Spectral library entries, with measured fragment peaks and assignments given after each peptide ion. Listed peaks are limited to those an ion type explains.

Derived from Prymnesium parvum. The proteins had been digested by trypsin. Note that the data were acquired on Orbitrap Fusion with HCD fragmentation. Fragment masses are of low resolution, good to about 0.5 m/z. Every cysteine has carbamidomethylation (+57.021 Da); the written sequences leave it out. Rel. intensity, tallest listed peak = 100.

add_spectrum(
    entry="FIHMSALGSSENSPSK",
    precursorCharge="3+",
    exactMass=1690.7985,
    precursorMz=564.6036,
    mz_array=[147.17, 217.12, 234.11, 313.21, 331.24, 398.17, 418.19, 532.25, 616.37, 661.29, 669.36, 687.40, 748.38, 800.42, 835.39, 892.57, 944.58, 945.53],
    intensity_array=[45.50, 23.16, 28.43, 17.24, 75.37, 55.01, 38.35, 34.83, 17.10, 27.40, 40.18, 74.70, 26.99, 21.92, 28.20, 35.86, 100.00, 27.07],
    ann=["y1+", "y2-NH3+", "y2+", "y3-H2O+", "y3+", "b3+", "y4+ or y8++", "y5+", "b5+", "y6+", "b6-H2O+", "b6+", "y7+", "b7+", "y8+", "y9+", "b9+", "b9+ iso1"]
)
Conf.: 99%

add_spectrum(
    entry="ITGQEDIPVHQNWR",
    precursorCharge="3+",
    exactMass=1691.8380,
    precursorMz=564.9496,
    mz_array=[159.19, 175.04, 187.11, 197.10, 215.11, 265.16, 475.36, 582.80, 603.31, 644.30, 740.36, 741.41, 790.43, 936.52, 937.47, 1164.58, 1165.52, 1293.62],
    intensity_array=[10.30, 28.20, 42.33, 7.09, 22.51, 6.87, 9.56, 10.20, 25.12, 6.21, 35.57, 10.62, 6.84, 100.00, 25.46, 6.29, 5.57, 7.06],
    ann=["immonium W", "y1+", "a2+", "b2-H2O+", "b2+", "b5++", "y3+", "y9++", "y4+", "b6+", "y5+", "y5+ iso1", "y13++", "y7+", "y7+ iso1", "y9+", "y9+ iso1", "y10+"]
)
Conf.: 99%

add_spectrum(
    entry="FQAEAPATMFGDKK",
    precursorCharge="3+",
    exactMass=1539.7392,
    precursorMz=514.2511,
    mz_array=[129.16, 147.10, 259.13, 275.29, 447.32, 497.69, 533.21, 594.43, 809.43, 826.37, 897.58, 994.53, 995.52],
    intensity_array=[100.00, 63.91, 31.28, 65.68, 31.52, 43.72, 16.19, 70.53, 16.33, 27.22, 22.42, 50.71, 20.02],
    ann=["y1-H2O+", "y1+", "b2-NH3+", "y2+", "y4+", "y9++", "y10++", "y5+", "y7-NH3+", "y7+", "y8+", "y9+", "y9+ iso1"]
)
Conf.: 99%

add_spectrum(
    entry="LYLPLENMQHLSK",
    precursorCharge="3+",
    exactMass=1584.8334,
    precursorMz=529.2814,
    mz_array=[129.08, 136.10, 147.07, 234.15, 248.82, 249.18, 277.10, 484.26, 598.80, 655.52, 729.36, 743.40, 857.56, 986.56, 1099.62],
    intensity_array=[27.81, 100.00, 11.45, 19.57, 8.54, 97.46, 55.62, 17.71, 31.69, 9.28, 8.42, 6.93, 14.70, 22.44, 10.77],
    ann=["y1-H2O+", "immonium Y", "y1+", "y2+", "y6+++", "a2+", "b2+", "y4+", "y10++", "y11++", "b6+", "y6+", "y7+", "y8+", "y9+"]
)
Conf.: 99%